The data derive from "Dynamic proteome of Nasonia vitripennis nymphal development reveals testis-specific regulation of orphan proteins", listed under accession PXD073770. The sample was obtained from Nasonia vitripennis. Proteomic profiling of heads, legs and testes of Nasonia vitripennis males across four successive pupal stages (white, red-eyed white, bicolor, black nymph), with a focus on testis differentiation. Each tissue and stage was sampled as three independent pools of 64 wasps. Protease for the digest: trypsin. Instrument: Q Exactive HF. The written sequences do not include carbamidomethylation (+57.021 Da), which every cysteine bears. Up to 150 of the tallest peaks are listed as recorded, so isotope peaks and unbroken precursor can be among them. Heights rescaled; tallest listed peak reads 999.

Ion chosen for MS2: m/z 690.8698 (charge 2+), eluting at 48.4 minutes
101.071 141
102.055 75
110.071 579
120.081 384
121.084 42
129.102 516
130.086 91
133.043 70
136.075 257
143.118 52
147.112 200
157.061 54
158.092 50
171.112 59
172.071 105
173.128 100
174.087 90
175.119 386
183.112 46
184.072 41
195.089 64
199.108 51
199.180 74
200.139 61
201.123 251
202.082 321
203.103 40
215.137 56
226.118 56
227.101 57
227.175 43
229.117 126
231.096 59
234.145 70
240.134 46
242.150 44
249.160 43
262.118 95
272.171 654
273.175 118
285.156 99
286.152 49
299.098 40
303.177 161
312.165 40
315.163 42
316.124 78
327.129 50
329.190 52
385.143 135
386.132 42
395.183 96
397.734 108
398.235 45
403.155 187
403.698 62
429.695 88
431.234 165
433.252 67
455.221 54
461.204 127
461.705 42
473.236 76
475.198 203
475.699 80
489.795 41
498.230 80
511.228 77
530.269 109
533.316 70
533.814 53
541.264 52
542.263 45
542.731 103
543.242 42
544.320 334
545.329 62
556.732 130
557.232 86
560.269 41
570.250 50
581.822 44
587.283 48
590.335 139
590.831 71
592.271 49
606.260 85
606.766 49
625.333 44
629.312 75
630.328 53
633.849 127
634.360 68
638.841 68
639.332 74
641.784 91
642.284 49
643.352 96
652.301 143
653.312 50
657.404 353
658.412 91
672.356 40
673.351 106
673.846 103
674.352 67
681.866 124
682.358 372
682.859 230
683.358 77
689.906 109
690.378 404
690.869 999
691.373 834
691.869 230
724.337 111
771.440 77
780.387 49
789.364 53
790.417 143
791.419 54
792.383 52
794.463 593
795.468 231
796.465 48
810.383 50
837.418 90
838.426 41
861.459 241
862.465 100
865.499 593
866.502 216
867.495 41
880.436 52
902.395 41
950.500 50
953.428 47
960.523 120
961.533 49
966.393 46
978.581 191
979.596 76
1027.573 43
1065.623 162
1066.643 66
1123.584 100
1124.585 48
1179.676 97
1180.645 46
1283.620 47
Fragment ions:
precursor++: 690.869
precursor++ isotope: 691.373
y_7: 794.463
y_8: 865.499
H immonium: 110.071
y_1: 175.119
precursor-NH3++: 682.358
y_6: 657.404
y_5: 544.320
b_2: 202.082
internal-SL: 201.123
y_7 isotope: 795.468
precursor-NH3++ isotope: 682.859
precursor++ 2nd isotope: 691.869
y_8 isotope: 866.502
y_9: 978.581
b_4: 403.155
y_4: 431.234
y_10: 1065.623
y_3: 303.177
Q immonium: 101.071
y_11++: 590.335
b_4-H2O: 385.143
y_12++: 633.849
precursor-H2O++: 681.866
b_7: 724.337
y_7++: 397.734
internal-SL-CO: 173.128
y_6 isotope: 658.412
a_2: 174.087
b_8: 837.418
b_5-H2O: 498.230
b_3: 316.124
precursor-NH3++ 2nd isotope: 683.358
internal-LL-CO: 199.180
y_11++ isotope: 590.831
y_10++: 533.316
y_8++: 433.252
y_10++ isotope: 533.814
b_6-NH3: 570.250
b_9: 950.500
y_1-NH3: 158.092
y_3-NH3: 286.152
y_7 2nd isotope: 796.465
b_6: 587.283
internal-SL-H2O: 183.112
y_7++ isotope: 398.235
y_11-NH3++: 581.822
y_12-NH3++: 625.333
internal-LQ: 242.150
internal-LL: 227.175
b_4-NH3: 386.132
b_2-H2O: 184.072
b_8 isotope: 838.426
y_9++: 489.795
b_3-NH3: 299.098
Match: NSNSLAHLLQGAR
Probability: 0.99
PTMs: none; Molecular formula: C57H97N21O19; Matched intensity: 53%; Cleavages seen: 11 of 12; Species: Nasonia vitripennis